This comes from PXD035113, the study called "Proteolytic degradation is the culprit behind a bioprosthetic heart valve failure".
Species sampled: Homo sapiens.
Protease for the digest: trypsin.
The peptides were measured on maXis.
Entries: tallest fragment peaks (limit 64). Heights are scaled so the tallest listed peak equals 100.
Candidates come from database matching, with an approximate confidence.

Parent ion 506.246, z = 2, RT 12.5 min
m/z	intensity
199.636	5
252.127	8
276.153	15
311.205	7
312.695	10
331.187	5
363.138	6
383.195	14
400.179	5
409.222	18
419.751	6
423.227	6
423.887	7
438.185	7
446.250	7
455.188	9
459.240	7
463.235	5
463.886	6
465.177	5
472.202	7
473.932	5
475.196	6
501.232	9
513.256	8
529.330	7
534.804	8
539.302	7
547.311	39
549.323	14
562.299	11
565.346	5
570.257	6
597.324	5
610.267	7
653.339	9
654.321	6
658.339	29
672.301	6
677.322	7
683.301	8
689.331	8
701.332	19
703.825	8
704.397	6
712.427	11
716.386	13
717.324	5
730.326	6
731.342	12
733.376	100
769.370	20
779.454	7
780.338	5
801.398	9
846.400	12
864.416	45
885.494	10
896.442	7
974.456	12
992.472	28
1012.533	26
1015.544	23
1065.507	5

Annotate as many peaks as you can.
276.153 y2 +EK | 547.311 y5 +TVA | 733.376 y6 +E(+57.02) | 864.416 y7 +M | 465.177 b3 +FME(+57.02) | 846.400 y7-18

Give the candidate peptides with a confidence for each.
#1 FME(+57.02)TVAEK (confidence 0.85)

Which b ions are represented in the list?
b3.